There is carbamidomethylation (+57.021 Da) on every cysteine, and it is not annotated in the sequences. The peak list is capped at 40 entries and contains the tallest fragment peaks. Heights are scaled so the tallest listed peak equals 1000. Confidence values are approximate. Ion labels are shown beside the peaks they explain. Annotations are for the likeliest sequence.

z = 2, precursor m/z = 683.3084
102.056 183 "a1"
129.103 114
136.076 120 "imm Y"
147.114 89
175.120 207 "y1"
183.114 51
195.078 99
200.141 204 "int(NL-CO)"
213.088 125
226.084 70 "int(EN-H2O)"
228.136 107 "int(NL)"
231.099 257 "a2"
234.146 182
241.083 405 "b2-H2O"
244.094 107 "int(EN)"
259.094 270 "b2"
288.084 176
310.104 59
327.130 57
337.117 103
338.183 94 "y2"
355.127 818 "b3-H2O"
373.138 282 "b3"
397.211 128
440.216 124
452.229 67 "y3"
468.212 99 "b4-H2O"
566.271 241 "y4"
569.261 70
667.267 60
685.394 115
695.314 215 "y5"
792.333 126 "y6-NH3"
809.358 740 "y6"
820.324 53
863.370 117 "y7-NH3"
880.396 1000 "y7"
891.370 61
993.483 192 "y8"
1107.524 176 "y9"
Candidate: EENLANENNYR
Certainty: confident, 99%
Mods: none | Theoretical neutral mass: 1364.5957 Da | Error: +4.8 ppm | Explained intensity: 79% | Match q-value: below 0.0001 | Protein: Proline dehydrogenase (PUT1, A0A1D8PNH4) | Organism: Candida albicans | Neutral mass: 1364.602 Da

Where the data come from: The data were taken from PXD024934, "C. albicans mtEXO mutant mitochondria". Organism(s): Candida albicans. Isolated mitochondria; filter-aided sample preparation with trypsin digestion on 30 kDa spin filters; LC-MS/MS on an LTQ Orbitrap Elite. Sample details: material: isolated mitochondria; extract: FASP trypsin digest. Proteins were digested with trypsin. The peptide ions were fragmented by HCD; the mass spectrometer was LTQ Orbitrap Elite.